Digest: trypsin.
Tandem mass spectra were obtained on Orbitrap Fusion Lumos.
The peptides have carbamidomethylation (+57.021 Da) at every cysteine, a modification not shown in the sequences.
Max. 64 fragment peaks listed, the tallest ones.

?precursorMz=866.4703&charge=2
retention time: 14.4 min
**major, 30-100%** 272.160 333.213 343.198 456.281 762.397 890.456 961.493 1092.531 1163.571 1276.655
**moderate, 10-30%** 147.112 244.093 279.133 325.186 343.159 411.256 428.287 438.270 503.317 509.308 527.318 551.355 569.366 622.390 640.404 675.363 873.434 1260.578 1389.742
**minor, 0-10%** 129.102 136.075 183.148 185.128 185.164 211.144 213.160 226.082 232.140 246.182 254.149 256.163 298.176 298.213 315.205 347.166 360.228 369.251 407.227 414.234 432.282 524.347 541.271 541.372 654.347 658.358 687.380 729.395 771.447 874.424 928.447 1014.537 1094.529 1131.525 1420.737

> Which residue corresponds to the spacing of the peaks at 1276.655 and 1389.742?
Difference 113.087, in line with leucine or isoleucine (L/I) (residue mass 113.084).

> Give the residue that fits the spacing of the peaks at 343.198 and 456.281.
Here the gap is 113.083, a match for leucine or isoleucine (L/I) with its residue mass of 113.084.

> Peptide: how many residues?
The peptide has 18 residues.

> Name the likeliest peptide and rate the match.
SALALLAMAQSGDAVSVK
Assignment confidence: 0.99

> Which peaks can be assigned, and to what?
129.102,y1-H2O
147.112,y1
185.128,int(AL)
244.093,int(GDA)
246.182,y2
254.149,b3-H2O
272.160,b3
298.213,int(LAL)
315.205,y3-H2O
325.186,b4-H2O
333.213,y3
343.159,int(GDAV)
343.198,b4
369.251,int(ALAL)
428.287,a5
432.282,y4
438.270,b5-H2O
456.281,b5
503.317,y5
541.372,a6
551.355,b6-H2O
569.366,b6
622.390,b7-H2O
640.404,b7
675.363,y7
762.397,y8
771.447,b8
873.434,y9-NH3
890.456,y9
961.493,y10
1092.531,y11
1163.571,y12
1276.655,y13
1389.742,y14

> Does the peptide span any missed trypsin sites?
Missed sites: 0.

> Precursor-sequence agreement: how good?
That is an error of +1.4 ppm, since the calculated m/z is 866.4691.